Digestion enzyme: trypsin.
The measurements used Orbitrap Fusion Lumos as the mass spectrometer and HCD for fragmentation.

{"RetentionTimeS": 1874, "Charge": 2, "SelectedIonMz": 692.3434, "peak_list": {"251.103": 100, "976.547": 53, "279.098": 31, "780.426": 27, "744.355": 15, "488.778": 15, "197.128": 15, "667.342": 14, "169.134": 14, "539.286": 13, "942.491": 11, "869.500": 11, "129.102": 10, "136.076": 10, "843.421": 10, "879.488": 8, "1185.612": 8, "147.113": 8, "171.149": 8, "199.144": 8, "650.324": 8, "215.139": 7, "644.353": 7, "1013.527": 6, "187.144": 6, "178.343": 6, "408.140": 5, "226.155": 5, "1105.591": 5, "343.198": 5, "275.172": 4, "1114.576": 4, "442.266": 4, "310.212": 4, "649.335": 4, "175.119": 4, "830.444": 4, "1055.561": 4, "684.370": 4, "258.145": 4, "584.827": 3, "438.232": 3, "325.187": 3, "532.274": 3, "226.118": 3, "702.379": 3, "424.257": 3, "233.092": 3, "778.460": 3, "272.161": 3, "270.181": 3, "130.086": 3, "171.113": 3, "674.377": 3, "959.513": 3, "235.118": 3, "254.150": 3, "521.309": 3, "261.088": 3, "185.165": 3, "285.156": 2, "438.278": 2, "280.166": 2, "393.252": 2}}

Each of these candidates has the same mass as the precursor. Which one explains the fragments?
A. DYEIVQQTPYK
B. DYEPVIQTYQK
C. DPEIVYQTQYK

Pick B, DYEPVIQTYQK.

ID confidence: confident, 99%
Matched peaks: y1 (147.113), y2 (275.172), y3 (438.232), y4 (539.286), y5 (667.342), y6 (780.426), y7 (879.488), y8 (976.547), y8^2 (488.778), y9 (1105.591), b2 (279.098), b3 (408.140), y1-H2O (129.102), y1-NH3 (130.086), y2-NH3 (258.145), y5-H2O (649.335), y8-NH3 (959.513), b2-H2O (261.088), a2 (251.103), PV-CO internal (169.134), PV internal (197.128), PVI internal (310.212), IQT-H2O internal (325.187), IQT internal (343.198), VIQT internal (442.266), PVIQTY internal (702.379), Imm-Y (136.076)